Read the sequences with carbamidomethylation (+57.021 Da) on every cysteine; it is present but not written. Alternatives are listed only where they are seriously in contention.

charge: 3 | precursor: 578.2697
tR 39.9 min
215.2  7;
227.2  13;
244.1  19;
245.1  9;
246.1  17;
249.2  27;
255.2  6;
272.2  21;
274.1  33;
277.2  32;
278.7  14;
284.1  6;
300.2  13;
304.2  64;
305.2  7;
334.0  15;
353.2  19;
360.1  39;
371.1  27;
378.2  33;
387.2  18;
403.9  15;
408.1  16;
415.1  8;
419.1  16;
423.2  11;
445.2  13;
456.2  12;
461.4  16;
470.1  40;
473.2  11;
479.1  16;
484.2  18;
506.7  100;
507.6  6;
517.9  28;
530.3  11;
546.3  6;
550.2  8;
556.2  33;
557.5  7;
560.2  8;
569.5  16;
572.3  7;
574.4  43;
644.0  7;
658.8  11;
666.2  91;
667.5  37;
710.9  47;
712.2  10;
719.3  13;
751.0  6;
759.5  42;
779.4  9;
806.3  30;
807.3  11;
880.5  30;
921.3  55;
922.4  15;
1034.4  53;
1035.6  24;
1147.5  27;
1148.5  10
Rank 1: GSAPSWLLDSYHDER
Confidence: 99%
Modifications: none
Error: +1.2 ppm
Matched intensity: 51%
Bonds covered: 12 of 14
Taxon: Bacillus subtilis
Measured neutral mass: 1731.787 Da
Order taken from the database: G1-S2, E14-R15
Explained peaks:
- y4^2, 278.7
- y2, 304.2
- y5^2, 360.1
- y6^2, 403.9
- y3, 419.1
- y10^3, 445.2
- y7^2, 461.4
- y12^3, 506.7
- y8^2, 517.9
- y13^3, 530.3
- y4, 556.2
- prec-18^3, 572.3
- y9^2, 574.4
- y11^2, 710.9
- y5, 719.3
- y12^2, 759.5
- y6, 806.3
- y6 iso1, 807.3
- y7, 921.3
- y7 iso1, 922.4
- y8, 1034.4
- y8 iso1, 1035.6
- y9, 1147.5
- y9 iso1, 1148.5

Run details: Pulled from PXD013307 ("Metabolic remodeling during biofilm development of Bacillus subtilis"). Taxon: Bacillus subtilis subsp. subtilis NCIB 3610 = ATCC 6051 = DSM 10. Enzyme used for proteolysis: trypsin. Fragmented using HCD. Fragment tolerance: 0.5 m/z.